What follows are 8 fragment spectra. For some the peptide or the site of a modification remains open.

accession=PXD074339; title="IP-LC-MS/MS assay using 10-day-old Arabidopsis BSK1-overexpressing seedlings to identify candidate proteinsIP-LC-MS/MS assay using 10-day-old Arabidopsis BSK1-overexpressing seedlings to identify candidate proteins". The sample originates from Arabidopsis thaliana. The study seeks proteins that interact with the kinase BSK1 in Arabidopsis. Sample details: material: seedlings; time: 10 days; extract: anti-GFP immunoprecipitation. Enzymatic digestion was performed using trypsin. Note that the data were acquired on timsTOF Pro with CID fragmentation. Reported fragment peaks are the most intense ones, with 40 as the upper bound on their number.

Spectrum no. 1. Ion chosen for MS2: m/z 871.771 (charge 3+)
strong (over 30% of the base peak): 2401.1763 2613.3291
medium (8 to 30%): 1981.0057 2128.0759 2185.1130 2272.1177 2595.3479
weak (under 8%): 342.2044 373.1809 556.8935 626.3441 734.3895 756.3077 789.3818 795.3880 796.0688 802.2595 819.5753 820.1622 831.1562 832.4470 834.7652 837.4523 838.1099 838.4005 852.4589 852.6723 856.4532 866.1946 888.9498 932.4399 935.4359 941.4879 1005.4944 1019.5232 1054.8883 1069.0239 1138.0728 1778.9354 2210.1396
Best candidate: LVESGFTTDPVTIEN[Deamidated]KGSTPQTYK
Estimated confidence: tentative
Next best: LVESGFTTDPVTIENKGSTPQ[Deamidated]TYK (doubtful)
The fragments leave the site open.
Marked peaks, taking the likeliest candidate: 342.2044 [b3], 734.3895 [b7], 832.4470 [y15++], 932.4399 [b9-H2O], 1778.9354 [y16], 1981.0057 [y18], 2128.0759 [y19], 2185.1130 [y20], 2272.1177 [y21], 2401.1763 [y22], 2613.3291 [precursor]

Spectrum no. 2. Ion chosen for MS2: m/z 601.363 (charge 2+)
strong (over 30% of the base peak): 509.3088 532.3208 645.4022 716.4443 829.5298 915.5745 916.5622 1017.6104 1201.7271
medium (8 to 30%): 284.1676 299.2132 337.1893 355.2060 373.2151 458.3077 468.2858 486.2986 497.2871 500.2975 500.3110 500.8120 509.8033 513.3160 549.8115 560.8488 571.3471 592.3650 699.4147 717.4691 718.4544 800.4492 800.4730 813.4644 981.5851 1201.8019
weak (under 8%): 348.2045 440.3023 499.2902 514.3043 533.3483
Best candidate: ALTSLALK[Carbamidomethyl]EAK
Estimated confidence: tentative
Next best: ALTSLALKE[Carbamidomethyl]AK (doubtful)
The fragments leave the site open.
Marked peaks, taking the likeliest candidate: 299.2132 [internal LK[Carbamidomethyl]], 355.2060 [b4-H2O], 373.2151 [b4], 458.3077 [a5], 468.2858 [b5-H2O], 486.2986 [b5], 500.2975 [y9-H2O++], 509.3088 [y9++], 514.3043 [y4-H2O], 532.3208 [y4], 592.3650 [precursor-H2O++], 645.4022 [y5], 699.4147 [y6-NH3], 716.4443 [y6], 829.5298 [y7], 916.5622 [y8], 1017.6104 [y9]

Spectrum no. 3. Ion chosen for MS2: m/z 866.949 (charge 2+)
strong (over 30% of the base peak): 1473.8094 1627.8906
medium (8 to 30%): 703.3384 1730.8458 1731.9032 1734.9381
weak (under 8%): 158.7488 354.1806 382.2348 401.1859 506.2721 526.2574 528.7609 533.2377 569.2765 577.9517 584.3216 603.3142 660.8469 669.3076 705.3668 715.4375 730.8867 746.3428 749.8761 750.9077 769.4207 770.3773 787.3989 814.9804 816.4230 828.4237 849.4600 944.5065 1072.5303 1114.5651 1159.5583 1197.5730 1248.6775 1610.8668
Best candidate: no confident match

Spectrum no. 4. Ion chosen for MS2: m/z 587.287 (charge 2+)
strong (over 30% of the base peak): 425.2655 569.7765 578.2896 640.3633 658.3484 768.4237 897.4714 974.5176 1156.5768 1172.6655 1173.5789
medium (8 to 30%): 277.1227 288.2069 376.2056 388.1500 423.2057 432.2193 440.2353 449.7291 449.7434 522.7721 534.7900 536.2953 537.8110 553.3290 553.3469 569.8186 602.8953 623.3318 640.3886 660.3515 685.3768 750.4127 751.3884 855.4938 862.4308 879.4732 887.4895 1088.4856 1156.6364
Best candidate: EFQ[Deamidated]QSQHLR
Estimated confidence: confident
Next best: nothing close
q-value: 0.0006
Marked peaks: 277.1227 [b2], 288.2069 [y2], 376.2056 [y6-NH3++], 425.2655 [y3], 440.2353 [y7-H2O++], 522.7721 [y8++], 553.3290 [y4], 578.2896 [precursor-H2O++], 623.3318 [y5-NH3], 640.3633 [y5], 750.4127 [y6-H2O], 768.4237 [y6], 897.4714 [y7], 1173.5789 [precursor]

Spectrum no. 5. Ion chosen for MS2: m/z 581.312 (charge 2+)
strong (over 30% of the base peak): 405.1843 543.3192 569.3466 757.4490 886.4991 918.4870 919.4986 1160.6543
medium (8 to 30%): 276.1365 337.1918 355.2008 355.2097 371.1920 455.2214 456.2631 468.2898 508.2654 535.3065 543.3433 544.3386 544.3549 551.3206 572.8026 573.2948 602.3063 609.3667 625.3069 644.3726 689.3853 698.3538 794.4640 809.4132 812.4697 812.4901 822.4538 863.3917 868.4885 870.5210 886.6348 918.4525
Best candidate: FQELTPEKLG
Estimated confidence: fairly confident
Next best: nothing close
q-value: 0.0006
Marked peaks: 276.1365 [b2], 337.1918 [internal PEK-H2O], 355.2008 [internal PEK], 405.1843 [b3], 468.2898 [internal PEKL], 543.3192 [y5], 572.8026 [precursor-NH3++], 644.3726 [y6], 698.3538 [b6-H2O], 757.4490 [y7], 868.4885 [y8-H2O], 886.4991 [y8]

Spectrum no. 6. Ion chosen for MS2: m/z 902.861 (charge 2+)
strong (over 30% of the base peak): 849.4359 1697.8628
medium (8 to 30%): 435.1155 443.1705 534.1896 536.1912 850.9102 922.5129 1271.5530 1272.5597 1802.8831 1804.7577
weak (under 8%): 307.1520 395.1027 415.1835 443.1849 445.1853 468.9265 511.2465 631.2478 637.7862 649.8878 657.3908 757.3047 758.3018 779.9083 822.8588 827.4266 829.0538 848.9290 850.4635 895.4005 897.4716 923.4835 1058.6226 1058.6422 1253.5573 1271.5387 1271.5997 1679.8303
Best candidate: none found

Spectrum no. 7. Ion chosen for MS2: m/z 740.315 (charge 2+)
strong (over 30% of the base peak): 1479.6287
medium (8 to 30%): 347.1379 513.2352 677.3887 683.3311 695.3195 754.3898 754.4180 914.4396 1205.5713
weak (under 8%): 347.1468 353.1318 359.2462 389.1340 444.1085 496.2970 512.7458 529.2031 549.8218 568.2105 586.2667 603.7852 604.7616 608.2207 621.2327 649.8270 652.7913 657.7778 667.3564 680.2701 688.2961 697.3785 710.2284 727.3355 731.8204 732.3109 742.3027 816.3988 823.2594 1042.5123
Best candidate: none found

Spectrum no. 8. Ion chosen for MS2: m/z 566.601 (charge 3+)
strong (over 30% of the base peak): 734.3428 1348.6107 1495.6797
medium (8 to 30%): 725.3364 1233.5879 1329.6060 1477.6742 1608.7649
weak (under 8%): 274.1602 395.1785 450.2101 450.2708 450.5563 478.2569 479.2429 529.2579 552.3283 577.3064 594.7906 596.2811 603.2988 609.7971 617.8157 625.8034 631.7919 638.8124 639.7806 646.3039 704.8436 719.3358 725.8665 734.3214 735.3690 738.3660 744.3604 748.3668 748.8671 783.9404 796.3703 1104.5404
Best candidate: no peptide assigned